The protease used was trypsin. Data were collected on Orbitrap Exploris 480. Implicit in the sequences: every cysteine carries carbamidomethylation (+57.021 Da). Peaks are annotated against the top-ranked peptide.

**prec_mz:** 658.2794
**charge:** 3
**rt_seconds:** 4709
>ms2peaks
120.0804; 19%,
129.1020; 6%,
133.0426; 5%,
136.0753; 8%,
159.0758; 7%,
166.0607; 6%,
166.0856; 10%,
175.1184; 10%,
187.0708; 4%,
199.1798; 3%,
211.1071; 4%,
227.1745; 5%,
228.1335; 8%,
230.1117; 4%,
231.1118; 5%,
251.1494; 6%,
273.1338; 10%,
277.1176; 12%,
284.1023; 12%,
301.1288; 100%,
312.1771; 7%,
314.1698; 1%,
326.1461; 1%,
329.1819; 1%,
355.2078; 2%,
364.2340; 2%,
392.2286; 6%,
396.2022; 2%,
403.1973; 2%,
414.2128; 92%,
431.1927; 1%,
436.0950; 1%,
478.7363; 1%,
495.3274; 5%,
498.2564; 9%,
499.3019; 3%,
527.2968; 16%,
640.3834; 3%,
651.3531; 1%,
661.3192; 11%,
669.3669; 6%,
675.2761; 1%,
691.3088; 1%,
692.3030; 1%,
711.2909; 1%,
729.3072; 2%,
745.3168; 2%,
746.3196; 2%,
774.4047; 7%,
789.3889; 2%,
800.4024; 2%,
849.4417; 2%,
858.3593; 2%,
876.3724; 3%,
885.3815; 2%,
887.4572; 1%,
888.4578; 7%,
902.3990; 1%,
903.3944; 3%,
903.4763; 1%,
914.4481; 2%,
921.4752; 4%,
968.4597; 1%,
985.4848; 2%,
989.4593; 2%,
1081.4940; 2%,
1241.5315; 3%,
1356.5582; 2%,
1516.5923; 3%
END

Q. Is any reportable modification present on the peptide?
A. No, none.

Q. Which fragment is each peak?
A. 175.1184 y1 +R, 312.1771 y2 +H, 498.2564 y3 +W, 661.3192 y4 +Y, 774.4047 y5 +L, 921.4752 y6 +F, 1081.4940 y7 +C, 1241.5315 y8 +C, 1356.5582 y9 +D, 1516.5923 y10 +C, 228.1335 b2 +VQ, 329.1819 b3 +T, 211.1071 b2-NH3, 436.0950 CDC internal, 120.0804 immonium F, 133.0426 immonium C(cam), 136.0753 immonium Y

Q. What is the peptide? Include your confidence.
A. VQTQCDCCFLYWHR (near certain, 99%)